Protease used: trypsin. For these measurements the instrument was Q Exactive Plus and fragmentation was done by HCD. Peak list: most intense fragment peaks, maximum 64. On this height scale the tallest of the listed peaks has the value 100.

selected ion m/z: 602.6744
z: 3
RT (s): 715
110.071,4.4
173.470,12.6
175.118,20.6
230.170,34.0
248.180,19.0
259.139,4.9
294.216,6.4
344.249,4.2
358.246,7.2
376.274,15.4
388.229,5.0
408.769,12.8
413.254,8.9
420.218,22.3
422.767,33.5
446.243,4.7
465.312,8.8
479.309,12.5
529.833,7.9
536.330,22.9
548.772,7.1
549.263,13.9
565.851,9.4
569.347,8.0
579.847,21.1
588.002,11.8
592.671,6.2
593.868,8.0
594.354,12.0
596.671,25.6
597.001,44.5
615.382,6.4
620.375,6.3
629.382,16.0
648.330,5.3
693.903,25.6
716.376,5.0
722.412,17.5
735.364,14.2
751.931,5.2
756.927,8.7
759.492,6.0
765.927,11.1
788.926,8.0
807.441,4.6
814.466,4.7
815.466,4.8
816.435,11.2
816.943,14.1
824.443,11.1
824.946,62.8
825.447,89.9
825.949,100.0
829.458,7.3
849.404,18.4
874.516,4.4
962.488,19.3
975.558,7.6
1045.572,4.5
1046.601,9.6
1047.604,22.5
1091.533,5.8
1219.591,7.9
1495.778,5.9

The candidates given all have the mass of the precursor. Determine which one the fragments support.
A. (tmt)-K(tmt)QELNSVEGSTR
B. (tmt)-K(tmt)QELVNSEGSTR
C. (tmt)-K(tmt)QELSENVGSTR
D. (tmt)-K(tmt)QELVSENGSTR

(tmt)-K(tmt)QELNSVEGSTR (A). b and y ion matches: 19 for A, 15 for B, 13 for C and 13 for D.

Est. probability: 0.99
Peak labels:
precursor-NH3(3+)	597.001
cleaved tag	230.170
b3(2+)	422.767
b8(2+)	693.903
precursor-H2O(3+)	596.671
b5(2+)	536.330
y4	420.218
b6(2+)	579.847
y1	175.118
y9	962.488
y8	849.404
b9(2+)	722.412
b7(2+)	629.382
y7	735.364
y5	549.263
b4(2+)	479.309
b10(2+)	765.927
b10-H2O(2+)	756.927
y11	1219.591
b2(2+)	358.246
b1(2+)	294.216
b7-H2O(2+)	620.375
y10	1091.533
y6	648.330
y2-NH3	259.139
b11-H2O(2+)	807.441